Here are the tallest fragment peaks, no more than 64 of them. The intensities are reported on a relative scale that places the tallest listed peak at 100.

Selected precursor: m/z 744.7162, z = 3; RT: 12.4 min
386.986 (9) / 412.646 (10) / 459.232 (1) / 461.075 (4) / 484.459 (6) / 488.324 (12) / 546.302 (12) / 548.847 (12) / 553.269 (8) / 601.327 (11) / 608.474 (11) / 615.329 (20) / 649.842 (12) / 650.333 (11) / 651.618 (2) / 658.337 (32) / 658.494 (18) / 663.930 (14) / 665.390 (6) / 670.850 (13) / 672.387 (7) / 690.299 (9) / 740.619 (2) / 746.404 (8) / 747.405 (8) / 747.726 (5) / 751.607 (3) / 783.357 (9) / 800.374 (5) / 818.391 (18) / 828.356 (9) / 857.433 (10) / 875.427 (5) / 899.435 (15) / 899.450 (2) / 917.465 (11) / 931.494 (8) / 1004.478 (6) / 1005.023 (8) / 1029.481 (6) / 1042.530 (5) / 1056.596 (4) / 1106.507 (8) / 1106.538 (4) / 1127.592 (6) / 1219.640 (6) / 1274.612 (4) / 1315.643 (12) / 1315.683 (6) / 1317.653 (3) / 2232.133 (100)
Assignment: SHFFGNKVPLTEEEELLSR
Match confidence: probable, 90%
Modified residues: none
Calculated monoisotopic mass: 2231.1222 Da
Precursor error: +2.0 ppm
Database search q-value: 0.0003
Neutral mass: 2231.127 Da
Peak annotations: b8^2 = 459.232; y4 = 488.324; y9^2 = 553.269; y11^2 = 658.337; b6 = 690.299; y6 = 746.404; b7-H2O = 800.374; b7 = 818.391; y7-H2O = 857.433; b8-H2O = 899.450; b8 = 917.465; y8 = 1004.478; b10 = 1127.592; y11 = 1315.683; prec = 2232.133

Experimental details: The proteins were cleaved with trypsin.